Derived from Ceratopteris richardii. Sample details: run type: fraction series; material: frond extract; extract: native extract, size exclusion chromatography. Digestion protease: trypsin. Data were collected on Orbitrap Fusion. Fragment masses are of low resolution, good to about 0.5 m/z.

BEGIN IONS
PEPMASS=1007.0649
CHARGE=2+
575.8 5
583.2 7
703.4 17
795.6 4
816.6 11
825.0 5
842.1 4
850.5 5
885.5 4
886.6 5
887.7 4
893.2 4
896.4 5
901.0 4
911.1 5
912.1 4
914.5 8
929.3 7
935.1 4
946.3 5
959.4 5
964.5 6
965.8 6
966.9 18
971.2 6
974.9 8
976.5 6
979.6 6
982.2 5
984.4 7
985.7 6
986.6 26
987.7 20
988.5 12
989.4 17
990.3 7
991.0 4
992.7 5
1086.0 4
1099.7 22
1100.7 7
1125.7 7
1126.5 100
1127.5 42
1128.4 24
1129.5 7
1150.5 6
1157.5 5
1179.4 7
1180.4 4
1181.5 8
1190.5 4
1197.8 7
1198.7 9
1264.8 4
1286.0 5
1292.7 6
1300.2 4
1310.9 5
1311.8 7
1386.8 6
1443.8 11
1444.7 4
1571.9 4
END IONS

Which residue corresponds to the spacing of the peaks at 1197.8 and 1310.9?
Measured gap 113.1 versus residue mass 113.1: a match to leucine or isoleucine (L/I).

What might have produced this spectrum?
* LAEQQGTSVIGLISDILQK | 0.99

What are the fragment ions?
{"703.4": "y6+", "816.6": "y7+", "896.4": "b9-H2O+", "914.5": "b9+", "986.6": "y9+", "987.7": "y9+ isotope", "1099.7": "y10+", "1100.7": "y10+ isotope", "1197.8": "b12+", "1198.7": "y11+", "1292.7": "b13-H2O+", "1310.9": "b13+", "1386.8": "y13+", "1443.8": "y14+", "1444.7": "y14+ isotope", "1571.9": "y15+"}

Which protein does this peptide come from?
assimilatory sulfite reductase (ferredoxin) (KP509_16G077400, A0A8T2T4Q0), residues 648 to 666.

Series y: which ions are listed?
y6, y7, y9, y10, y11, y13, y14 and y15.

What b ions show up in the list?
b9, b12 and b13.